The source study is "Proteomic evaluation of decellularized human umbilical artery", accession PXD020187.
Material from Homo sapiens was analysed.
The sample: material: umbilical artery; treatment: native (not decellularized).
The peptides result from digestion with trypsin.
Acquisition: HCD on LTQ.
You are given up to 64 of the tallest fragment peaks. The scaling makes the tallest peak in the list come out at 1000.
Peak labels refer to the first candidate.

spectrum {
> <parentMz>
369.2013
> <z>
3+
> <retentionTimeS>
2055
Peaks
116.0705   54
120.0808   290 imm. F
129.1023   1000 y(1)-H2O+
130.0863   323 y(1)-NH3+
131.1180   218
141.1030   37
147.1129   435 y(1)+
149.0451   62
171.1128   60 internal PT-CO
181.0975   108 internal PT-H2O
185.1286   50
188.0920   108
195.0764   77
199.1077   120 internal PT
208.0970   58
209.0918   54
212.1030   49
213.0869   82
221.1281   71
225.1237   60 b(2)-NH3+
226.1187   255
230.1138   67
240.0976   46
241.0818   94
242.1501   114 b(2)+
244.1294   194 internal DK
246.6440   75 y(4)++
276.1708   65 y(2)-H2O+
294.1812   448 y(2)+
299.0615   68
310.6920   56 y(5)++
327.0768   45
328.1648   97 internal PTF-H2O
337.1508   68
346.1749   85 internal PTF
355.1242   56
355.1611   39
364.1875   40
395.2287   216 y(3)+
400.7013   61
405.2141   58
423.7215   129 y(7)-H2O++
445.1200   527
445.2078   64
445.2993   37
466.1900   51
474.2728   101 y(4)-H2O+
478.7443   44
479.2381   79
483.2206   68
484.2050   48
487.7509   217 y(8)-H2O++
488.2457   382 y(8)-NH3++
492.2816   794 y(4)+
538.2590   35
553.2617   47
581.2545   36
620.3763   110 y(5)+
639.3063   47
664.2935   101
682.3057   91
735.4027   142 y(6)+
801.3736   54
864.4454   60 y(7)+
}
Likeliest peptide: LQEDKPTFK, very high, 99%
Modified residues: none | Elemental formula: C50H80N12O16 | Precursor error: +0.5 ppm | Explained intensity: 64% | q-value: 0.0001 | From protein: Caldesmon (CALD1, Q05682) | Protein positions: 451-459 | Measured neutral mass: 1104.582 Da